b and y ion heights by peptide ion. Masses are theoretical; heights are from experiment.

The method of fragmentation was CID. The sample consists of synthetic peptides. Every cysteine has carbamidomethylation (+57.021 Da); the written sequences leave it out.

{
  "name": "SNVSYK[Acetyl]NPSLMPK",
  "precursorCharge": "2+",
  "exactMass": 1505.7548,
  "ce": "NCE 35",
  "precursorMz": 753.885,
  "peaks": {"244.166": [310, "y2"], "301.151": [140, "b3"], "361.179": [10, "b6^2"], "375.206": [370, "y3"], "388.183": [80, "b4"], "478.765": [20, "y8^2"], "488.290": [100, "y4"], "510.243": [10, "b9^2"], "551.246": [100, "b5"], "560.297": [50, "y9^2"], "566.785": [10, "b10^2"], "575.322": [50, "y5"], "603.813": [150, "y10^2"], "632.306": [30, "b11^2"], "653.347": [450, "y11^2"], "672.375": [719, "y6"], "680.832": [20, "b12^2"], "710.369": [30, "y12^2"], "721.352": [400, "b6"], "786.418": [999, "y7"], "835.394": [340, "b7"], "932.447": [30, "b8"], "956.523": [779, "y8"], "1019.479": [50, "b9"], "1119.587": [430, "y9"], "1132.563": [410, "b10"], "1206.619": [909, "y10"], "1263.604": [939, "b11"], "1305.687": [50, "y11"], "1360.657": [40, "b12"]}
}

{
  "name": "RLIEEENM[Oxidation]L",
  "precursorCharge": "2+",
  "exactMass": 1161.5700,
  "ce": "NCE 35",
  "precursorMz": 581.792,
  "peaks": {"270.192": [10, "b2"], "279.137": [40, "y2"], "383.277": [120, "b3"], "393.180": [60, "y3"], "442.727": [40, "b7^2"], "512.319": [90, "b4"], "516.245": [999, "b8^2"], "522.223": [40, "y4"], "641.362": [90, "b5"], "651.265": [30, "y5"], "770.404": [90, "b6"], "780.308": [60, "y6"], "884.447": [100, "b7"], "1031.483": [50, "b8"]}
}

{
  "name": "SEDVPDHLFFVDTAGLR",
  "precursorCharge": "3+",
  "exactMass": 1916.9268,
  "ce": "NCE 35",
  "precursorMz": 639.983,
  "peaks": {"217.082": [70, "b2"], "288.203": [10, "y2"], "332.109": [140, "b3"], "345.224": [150, "y3"], "366.206": [20, "y7^2"], "416.262": [100, "y4"], "431.177": [160, "b4"], "439.740": [50, "y8^2"], "513.274": [10, "y9^2"], "517.309": [150, "y5"], "520.738": [110, "b9^2"], "569.816": [10, "y10^2"], "594.272": [320, "b10^2"], "632.336": [320, "y6"], "643.806": [20, "b11^2"], "701.320": [150, "b12^2"], "731.405": [150, "y7"], "744.386": [989, "y13^2"], "751.844": [160, "b13^2"], "787.362": [210, "b14^2"], "793.920": [150, "y14^2"], "815.873": [30, "b15^2"], "851.433": [999, "y15^2"], "872.415": [30, "b16^2"], "878.473": [110, "y8"], "893.400": [20, "b8"], "1025.542": [20, "y9"], "1040.468": [80, "b9"], "1187.537": [90, "b10"], "1286.605": [10, "b11"]}
}